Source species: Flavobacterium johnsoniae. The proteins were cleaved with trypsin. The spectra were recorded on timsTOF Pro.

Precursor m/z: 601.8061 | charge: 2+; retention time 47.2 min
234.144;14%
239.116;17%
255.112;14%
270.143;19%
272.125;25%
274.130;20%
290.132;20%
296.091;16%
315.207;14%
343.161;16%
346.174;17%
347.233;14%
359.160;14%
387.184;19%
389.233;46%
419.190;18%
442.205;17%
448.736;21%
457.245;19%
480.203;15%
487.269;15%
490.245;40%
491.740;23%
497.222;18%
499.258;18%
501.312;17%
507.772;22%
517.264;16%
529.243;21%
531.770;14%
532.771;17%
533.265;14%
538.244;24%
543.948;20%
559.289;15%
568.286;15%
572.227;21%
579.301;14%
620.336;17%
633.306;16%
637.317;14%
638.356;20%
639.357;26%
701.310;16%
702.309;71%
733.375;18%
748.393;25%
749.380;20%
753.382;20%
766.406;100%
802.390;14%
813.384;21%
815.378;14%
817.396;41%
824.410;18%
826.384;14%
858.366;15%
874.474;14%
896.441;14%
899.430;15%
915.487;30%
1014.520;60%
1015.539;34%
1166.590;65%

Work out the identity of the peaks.
y2 234.144, y3 347.233, y5 638.356, y6 766.406, y7++ 457.245, y8 1014.520, y8++ 507.772, b3 290.132, y5-H2O 620.336, y6-H2O 748.393, y6-NH3 749.380, y7-NH3 896.441, y7-NH3++ 448.736, y8-NH3++ 499.258, b3-H2O 272.125, b4-H2O 419.190

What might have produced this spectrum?
STTFQQYLSK
Reliability: firm

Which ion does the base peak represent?
That's y6 at m/z 766.406, in other words the last 6 residues (QQYLSK), charge 1+.

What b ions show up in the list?
b3.

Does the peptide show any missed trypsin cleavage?
No, none.